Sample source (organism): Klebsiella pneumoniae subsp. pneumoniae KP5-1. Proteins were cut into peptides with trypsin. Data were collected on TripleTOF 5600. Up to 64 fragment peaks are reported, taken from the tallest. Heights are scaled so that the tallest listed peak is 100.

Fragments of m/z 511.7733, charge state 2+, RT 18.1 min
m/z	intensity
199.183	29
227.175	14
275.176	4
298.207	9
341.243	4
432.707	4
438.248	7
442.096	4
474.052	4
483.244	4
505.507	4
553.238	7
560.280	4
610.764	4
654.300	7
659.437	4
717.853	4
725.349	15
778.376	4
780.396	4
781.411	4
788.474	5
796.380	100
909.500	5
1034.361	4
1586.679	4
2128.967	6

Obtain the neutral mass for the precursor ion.
Subtract 1.00728 from the m/z and multiply the result by 2: 1021.532 Da.

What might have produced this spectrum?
{"LIAATDYQK": "99%"}

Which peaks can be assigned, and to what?
| m/z | ion |
|---|---|
| 275.176 | y2 |
| 438.248 | y3 |
| 654.300 | y5 |
| 725.349 | y6 |
| 796.380 | y7 |
| 909.500 | y8 |
| 227.175 | b2 |
| 298.207 | b3 |
| 778.376 | y7-H2O |
| 199.183 | a2 |

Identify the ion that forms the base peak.
The ion at m/z 796.380 is y7, corresponding to the last 7 residues (AATDYQK), charge 1+.

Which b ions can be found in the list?
b2 and b3.